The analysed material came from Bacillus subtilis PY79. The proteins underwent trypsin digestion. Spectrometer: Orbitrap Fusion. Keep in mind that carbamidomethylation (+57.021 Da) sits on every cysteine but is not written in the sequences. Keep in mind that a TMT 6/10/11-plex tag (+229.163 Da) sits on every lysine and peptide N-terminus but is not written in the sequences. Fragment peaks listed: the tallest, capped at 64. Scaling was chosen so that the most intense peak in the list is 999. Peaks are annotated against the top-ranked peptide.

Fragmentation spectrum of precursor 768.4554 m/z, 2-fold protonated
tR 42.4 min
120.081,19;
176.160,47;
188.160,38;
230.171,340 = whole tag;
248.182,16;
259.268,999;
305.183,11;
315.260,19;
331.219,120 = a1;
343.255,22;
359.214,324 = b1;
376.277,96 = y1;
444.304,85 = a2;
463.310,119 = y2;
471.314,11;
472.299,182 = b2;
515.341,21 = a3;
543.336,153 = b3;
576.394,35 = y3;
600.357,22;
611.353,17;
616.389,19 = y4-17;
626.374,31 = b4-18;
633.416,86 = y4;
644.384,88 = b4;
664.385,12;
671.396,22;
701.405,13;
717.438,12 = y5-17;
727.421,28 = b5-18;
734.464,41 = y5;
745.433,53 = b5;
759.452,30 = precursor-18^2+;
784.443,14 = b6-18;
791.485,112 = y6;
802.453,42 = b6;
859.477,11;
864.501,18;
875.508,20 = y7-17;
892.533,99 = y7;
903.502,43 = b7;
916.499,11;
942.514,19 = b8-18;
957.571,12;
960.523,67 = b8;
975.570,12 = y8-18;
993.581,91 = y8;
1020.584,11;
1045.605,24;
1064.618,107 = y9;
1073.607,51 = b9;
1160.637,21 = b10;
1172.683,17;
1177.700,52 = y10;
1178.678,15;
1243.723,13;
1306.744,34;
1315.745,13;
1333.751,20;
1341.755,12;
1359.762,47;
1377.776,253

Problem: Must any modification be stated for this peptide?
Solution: The answer is no.

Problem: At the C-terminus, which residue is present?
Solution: Lysine, symbol K.

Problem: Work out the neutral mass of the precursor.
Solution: Using (m/z − 1.00728) × 2, the mass is 1534.896 Da.

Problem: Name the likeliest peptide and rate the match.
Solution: EIATTGTGLSK 99%

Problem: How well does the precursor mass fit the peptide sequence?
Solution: Calculation gives m/z 768.4559, hence an error of -0.6 ppm.